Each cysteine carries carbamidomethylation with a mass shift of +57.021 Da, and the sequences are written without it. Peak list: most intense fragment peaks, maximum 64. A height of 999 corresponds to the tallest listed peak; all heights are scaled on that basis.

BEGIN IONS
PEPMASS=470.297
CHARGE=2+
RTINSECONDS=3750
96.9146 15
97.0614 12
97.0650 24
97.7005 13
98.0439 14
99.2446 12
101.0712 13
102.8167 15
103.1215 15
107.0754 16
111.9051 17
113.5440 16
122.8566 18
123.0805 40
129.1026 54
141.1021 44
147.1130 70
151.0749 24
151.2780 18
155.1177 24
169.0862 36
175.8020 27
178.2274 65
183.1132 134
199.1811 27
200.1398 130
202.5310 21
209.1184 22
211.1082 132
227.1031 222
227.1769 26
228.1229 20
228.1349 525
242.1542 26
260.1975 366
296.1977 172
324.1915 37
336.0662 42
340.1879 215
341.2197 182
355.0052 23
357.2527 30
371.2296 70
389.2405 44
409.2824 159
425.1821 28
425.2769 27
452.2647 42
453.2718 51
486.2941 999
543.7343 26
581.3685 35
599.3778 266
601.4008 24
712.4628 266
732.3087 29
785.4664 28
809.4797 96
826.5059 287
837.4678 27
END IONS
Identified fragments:
147.11 → y1 +K
260.20 → y2 +I
389.24 → y3 +E
486.29 → y4 +P
599.38 → y5 +L
712.46 → y6 +L
826.51 → y7 +N
228.13 → b2 +IN
341.22 → b3 +L
129.10 → y1-18
371.23 → y3-18
581.37 → y5-18
809.48 → y7-17
211.11 → b2-17
324.19 → b3-17
200.14 → a2
199.18 → internal LL-28
227.10 → internal PE
227.18 → internal LL
340.19 → internal LPE
453.27 → internal LLPE
Shortlist:
1) INLLPEIK [secure, 99%]
Mods: none | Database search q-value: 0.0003 | Source protein: CCR4-NOT transcription complex subunit 1, putative (PBANKA_0943100, A0A509AIX9) | Measured neutral mass: 938.579 Da | Residues whose order the peaks leave open: none

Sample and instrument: Sample organism: Plasmodium berghei ANKA. Sample details: strain: ANKA. The protease here was trypsin. Measured on Orbitrap Fusion Lumos.